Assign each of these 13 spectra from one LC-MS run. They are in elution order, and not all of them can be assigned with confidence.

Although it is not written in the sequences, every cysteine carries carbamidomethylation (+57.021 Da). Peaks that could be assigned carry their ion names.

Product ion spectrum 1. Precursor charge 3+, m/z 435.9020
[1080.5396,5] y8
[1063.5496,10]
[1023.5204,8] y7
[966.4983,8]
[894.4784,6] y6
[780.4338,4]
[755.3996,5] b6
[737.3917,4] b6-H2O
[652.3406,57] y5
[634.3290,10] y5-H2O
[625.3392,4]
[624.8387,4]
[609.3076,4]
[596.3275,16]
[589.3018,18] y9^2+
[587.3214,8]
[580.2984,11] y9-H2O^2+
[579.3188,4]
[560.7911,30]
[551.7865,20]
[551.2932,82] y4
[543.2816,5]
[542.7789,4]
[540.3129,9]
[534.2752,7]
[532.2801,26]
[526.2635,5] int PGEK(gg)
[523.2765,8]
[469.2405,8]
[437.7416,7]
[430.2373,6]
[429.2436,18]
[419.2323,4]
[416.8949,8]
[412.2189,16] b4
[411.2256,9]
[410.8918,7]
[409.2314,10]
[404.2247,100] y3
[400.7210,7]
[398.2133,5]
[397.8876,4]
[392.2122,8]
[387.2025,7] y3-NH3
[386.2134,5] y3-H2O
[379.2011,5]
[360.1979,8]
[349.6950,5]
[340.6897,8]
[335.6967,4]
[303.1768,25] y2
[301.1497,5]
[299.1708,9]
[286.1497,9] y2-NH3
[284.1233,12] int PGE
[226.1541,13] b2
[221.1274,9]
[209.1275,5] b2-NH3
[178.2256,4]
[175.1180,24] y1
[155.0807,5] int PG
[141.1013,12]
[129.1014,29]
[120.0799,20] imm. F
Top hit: KPGEK(gg)TFTQR (0.99)
Formula: C56H92N18O18
Mass error: +0.4 ppm
Protein's organism: Homo sapiens
Neutral mass: 1304.684 Da

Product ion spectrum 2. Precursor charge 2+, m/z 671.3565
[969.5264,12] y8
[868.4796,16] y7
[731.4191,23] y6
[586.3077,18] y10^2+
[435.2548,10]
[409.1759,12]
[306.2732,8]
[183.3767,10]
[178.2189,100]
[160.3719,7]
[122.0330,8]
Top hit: AVMATHGVK(gg)GTR (0.90)
Formula: C55H96N20O17S
Mass error: +0.1 ppm
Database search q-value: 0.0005
Protein's organism: Homo sapiens
Neutral mass: 1340.698 Da

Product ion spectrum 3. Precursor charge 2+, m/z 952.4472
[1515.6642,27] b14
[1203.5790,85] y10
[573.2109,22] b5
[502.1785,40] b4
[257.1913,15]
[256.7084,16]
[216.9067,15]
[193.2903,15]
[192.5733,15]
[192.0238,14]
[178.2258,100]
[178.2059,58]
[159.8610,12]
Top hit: (ac)-SDQEAKPSTEDLGDK(gg)K (0.85); or (ac)-SDQEAKPSTEDLGDKK(gg) (0.05)
The fragments leave the site open.
Formula: C77H126N22O34
Mass error: -0.4 ppm
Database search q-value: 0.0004
Protein's organism: Homo sapiens
Neutral mass: 1902.880 Da

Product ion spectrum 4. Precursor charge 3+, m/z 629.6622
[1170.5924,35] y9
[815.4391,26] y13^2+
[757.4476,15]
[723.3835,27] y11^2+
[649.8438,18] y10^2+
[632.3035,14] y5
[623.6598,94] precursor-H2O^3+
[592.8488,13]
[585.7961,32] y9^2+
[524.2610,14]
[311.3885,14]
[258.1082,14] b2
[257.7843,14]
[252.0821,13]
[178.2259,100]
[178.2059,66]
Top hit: QEALFKPQAK(gg)DDINR (0.90)
Formula: C81H131N25O27
Mass error: +0.1 ppm
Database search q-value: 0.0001
Protein's organism: Homo sapiens
Neutral mass: 1885.965 Da

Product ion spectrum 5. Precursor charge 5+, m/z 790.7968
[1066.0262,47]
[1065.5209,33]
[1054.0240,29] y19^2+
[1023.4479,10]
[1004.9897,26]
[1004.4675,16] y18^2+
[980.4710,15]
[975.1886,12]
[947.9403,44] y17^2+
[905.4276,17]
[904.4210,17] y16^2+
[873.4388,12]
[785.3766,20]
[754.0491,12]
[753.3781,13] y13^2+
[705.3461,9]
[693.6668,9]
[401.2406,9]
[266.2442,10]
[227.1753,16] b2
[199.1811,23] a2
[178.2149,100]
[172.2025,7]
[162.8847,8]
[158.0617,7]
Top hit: LIAASSRPNQASSEGQFVVLSSSQSEESDLGEGGKK(gg)R (0.30); or LIAASSRPNQASSEGQFVVLSSSQSEESDLGEGGK(gg)KR (0.30); or something else (0.40)
The fragments leave the site open.
Neutral mass: 3948.948 Da

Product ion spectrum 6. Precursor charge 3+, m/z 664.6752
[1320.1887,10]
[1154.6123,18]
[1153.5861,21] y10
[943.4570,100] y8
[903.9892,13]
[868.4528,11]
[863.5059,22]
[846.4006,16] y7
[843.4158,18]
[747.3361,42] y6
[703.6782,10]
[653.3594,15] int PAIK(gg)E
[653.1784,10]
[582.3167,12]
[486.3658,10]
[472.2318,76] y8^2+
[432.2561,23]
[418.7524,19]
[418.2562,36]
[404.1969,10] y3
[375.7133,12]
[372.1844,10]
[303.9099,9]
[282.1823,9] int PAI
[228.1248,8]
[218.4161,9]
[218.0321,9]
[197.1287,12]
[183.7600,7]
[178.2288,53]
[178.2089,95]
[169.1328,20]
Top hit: ADPAIK(gg)EPLPVEDVCPK (0.90)
Formula: C87H142N22O29S
Mass error: +0.2 ppm
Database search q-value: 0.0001
Protein's organism: Homo sapiens
Neutral mass: 1991.004 Da

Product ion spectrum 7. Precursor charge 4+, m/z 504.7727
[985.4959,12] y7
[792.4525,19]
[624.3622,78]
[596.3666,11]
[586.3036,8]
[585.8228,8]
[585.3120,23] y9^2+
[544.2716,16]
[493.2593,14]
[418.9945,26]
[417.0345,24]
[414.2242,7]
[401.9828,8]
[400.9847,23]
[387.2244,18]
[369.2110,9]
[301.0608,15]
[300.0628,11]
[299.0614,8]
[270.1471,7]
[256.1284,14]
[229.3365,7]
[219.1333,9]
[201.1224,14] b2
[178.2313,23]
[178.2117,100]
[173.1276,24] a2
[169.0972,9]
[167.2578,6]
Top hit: TVVAEYAIALAQK(gg)HMTR (0.90)
Formula: C88H146N26O26S
Mass error: -0.3 ppm
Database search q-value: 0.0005
Protein's organism: Homo sapiens
Neutral mass: 2015.062 Da

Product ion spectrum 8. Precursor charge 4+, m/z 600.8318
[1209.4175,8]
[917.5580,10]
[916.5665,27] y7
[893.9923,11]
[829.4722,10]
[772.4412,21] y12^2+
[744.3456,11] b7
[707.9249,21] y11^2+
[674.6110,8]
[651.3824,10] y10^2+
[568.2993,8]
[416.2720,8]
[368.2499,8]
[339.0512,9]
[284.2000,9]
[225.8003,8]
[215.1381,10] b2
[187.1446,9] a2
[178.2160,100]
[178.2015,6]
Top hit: LTGDVEELEIQEKPALK(gg)VFK (0.85); or something else (0.15)
Formula: C108H178N26O35
Mass error: +1.4 ppm
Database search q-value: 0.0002
Protein's organism: Homo sapiens
Neutral mass: 2399.298 Da

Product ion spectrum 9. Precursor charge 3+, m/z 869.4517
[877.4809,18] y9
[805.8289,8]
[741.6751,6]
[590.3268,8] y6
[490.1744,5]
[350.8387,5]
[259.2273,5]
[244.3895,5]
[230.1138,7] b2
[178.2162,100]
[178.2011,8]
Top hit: TQETLSQAGQK(gg)TSAALSTVGSAISR (0.60); or something else (0.40)
Neutral mass: 2605.333 Da

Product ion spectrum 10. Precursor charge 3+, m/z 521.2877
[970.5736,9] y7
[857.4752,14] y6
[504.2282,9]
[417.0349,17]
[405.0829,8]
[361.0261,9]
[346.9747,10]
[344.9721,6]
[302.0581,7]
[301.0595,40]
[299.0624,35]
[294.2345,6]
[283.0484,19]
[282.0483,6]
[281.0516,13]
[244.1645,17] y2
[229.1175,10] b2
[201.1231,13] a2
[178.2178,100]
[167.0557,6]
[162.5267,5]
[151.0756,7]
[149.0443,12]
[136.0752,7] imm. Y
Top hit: LDLSYIK(gg)EELPK (0.85); or something else (0.15)
Formula: C71H116N16O23
Mass error: +0.9 ppm
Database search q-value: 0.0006
Protein's organism: Homo sapiens
Neutral mass: 1560.841 Da

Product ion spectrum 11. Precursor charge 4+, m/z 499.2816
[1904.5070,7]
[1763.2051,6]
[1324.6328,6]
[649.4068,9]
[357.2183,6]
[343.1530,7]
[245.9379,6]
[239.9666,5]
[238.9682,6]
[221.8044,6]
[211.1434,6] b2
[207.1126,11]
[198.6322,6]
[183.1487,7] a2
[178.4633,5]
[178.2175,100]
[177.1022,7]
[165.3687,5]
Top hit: LPIPRYQPPRNSK(gg)ASR (0.60); or something else (0.40)
Neutral mass: 1993.097 Da

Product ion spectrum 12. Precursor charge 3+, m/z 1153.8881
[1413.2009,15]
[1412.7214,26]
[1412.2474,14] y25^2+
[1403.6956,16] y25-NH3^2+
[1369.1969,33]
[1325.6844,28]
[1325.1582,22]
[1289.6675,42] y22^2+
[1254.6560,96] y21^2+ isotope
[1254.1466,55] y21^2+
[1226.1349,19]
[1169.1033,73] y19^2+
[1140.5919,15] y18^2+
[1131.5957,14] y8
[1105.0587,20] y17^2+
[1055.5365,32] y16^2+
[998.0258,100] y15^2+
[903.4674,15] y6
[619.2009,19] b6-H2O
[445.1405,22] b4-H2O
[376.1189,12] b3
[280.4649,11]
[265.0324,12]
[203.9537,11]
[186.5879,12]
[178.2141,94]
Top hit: (ac)-MDSSSSSSAAGLGAVDPQLQHFIEVETQK(gg)QR (0.90)
Formula: C144H231N43O54S
Mass error: +1.5 ppm
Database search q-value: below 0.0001
Protein's organism: Homo sapiens
Neutral mass: 3458.642 Da

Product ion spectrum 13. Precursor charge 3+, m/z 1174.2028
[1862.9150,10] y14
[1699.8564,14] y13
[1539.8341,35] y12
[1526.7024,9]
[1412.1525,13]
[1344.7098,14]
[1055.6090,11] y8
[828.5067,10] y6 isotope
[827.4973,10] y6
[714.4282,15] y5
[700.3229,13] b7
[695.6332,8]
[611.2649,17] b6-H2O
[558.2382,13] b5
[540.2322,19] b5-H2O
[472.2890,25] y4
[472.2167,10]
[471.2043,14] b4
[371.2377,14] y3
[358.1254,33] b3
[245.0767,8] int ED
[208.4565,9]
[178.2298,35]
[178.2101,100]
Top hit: (ac)-AEDLSAATSYTEDDFYCPVCQEVLK(gg)TPVR (0.90)
Formula: C151H230N38O55S2
Mass error: +1.6 ppm
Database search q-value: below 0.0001
Protein's organism: Homo sapiens
Neutral mass: 3519.587 Da

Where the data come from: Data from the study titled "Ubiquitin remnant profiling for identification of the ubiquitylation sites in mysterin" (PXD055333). The sample is from Homo sapiens. Experimental condition: strain: HEK293T; material: cells; genotype: mysterin wild type overexpression; extract: K-ε-GG ubiquitin remnant peptide enrichment. Proteins were subjected to digestion with trypsin. Spectra were recorded on Orbitrap Fusion Lumos using HCD fragmentation.